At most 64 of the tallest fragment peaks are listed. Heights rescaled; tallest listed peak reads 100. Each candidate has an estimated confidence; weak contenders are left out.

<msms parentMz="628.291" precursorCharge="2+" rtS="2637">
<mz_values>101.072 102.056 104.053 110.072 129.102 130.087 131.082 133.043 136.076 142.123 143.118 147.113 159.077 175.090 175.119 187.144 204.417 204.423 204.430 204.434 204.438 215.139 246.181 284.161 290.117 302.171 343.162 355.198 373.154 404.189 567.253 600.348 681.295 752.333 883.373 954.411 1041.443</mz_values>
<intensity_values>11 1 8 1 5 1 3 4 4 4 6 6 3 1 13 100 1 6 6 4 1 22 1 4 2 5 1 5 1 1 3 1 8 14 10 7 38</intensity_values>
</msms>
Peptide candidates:
1. TISAMANYNDR: almost certain
Mods: none; Calculated monoisotopic mass: 1254.5663 Da; Matched intensity: 80%; Bond coverage: 8 of 10; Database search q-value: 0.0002; Residues whose order the peaks leave open: T1-I2, N9-D10
Peak labels: [(104.053, "Imm-M"), (131.082, "SA-CO internal"), (136.076, "Imm-Y"), (159.077, "SA internal"), (175.119, "y1"), (187.144, "a2"), (215.139, "b2"), (284.161, "b3-H2O"), (290.117, "SAM internal"), (302.171, "b3"), (355.198, "b4-H2O"), (404.189, "y3"), (567.253, "y4"), (681.295, "y5"), (752.333, "y6"), (883.373, "y7"), (954.411, "y8"), (1041.443, "y9")]

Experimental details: The proteins were cleaved with trypsin. Spectra were acquired on Q Exactive.